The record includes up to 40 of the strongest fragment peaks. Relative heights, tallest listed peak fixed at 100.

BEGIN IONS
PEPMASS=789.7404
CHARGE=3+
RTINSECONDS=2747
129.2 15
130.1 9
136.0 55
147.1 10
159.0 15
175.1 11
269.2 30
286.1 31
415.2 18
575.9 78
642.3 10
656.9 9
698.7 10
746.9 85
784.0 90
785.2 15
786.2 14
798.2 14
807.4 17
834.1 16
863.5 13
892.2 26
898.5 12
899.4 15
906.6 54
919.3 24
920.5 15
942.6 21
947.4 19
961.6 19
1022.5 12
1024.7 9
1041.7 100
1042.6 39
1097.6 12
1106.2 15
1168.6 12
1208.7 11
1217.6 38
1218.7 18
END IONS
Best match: ERPTSAIYPSDSFRQSLLGSR - 90%
Molecular formula: C102H163N31O34; Explained intensity: 61%; Bond coverage: 6 of 20; Protein: Rho guanine nucleotide exchange factor 2 (Arhgef2, Q60875); Position in protein: 118-138; Taxon: Mus musculus; Neutral mass: 2366.199 Da
Fragment matches: y1 = 175.1, y10^2+ = 575.9, y15^2+ = 863.5, y17^2+ = 942.6, y19^2+ = 1041.7, y20^3+ = 746.9, b2 = 286.1, b6 = 642.3, b11 = 1217.6, y4-NH3 = 415.2, y8-H2O = 898.5, b2-NH3 = 269.2, y16^2+ or y8-NH3 = 899.4, precursor-H2O^3+ = 784.0, immonium Y = 136.0, b11 13C = 1218.7

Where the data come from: The origin of the sample is Mus musculus. Sample conditions: strain: Swiss; material: brain synaptic membrane fraction; time: postnatal day 15; extract: co-immunoprecipitation, on-bead tryptic digest. Enzyme used for proteolysis: trypsin. MS instrument: Orbitrap Fusion | fragmentation: HCD. Low-resolution MS/MS; allow 0.5 m/z on fragment masses.